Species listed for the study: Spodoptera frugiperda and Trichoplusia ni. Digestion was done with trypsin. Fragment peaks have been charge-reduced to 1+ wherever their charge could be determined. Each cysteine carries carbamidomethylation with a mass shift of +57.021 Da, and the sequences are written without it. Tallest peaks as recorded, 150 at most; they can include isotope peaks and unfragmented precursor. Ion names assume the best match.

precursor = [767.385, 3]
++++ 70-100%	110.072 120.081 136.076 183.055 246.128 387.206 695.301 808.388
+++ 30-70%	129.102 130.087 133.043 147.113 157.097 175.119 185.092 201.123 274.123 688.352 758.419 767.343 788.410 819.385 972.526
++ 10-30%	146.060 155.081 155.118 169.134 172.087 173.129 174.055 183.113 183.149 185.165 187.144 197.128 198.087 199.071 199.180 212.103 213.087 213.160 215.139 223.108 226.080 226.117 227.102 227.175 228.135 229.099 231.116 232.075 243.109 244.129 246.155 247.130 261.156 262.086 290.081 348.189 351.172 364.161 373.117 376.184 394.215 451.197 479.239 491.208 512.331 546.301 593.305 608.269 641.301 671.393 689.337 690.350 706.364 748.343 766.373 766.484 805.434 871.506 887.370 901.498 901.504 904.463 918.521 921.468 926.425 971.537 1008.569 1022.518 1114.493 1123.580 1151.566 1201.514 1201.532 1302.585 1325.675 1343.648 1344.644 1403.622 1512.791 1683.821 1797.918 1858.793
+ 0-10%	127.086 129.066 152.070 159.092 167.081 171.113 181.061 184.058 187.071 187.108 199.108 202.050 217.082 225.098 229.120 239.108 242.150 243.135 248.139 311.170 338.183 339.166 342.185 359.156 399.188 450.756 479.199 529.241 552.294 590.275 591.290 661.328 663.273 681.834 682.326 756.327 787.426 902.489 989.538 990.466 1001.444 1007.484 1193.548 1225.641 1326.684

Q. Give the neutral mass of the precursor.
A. Computed: 2299.133 Da. Method: (m/z − 1.00728) × 3.

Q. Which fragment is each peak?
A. y1 at 147.11 | y2 at 261.16 | y3 at 348.19 | y5 at 608.27 | y6 at 695.30 | y7 at 808.39 | y8 at 921.47 | y9 at 1022.52 | y10 at 1151.57 | b2 at 243.11 | b6 at 706.36 | b7 at 805.43 | b8 at 918.52 | b9 at 989.54 | b12^2+ at 690.35 | y1-H2O at 129.10 | y1-NH3 at 130.09 | y2-NH3 at 244.13 | y4-H2O^2+ at 231.12 | b2-H2O at 225.10 | b2-NH3 at 226.08 | b3-H2O at 338.18 | b3-NH3 at 339.17 | b6-H2O at 688.35 | b6-NH3 at 689.34 | b7-H2O at 787.43 | b7-NH3 at 788.41 | b7-H2O^2+ at 394.22 | b8-NH3 at 901.50 | b8-H2O^2+ at 450.76 | b9-H2O at 971.54 | b9-NH3 at 972.53 | b12-NH3^2+ at 681.83 | H immonium at 110.07 | C(cam) immonium at 133.04

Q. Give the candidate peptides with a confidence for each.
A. QNLVNHVLACETIISEMSNK
Confidence in the match: high

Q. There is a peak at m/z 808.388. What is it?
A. The peak at m/z 808.388 is assigned to y7, which represents the last 7 residues (ISEMSNK), charge 1+.

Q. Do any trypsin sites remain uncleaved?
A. It has none.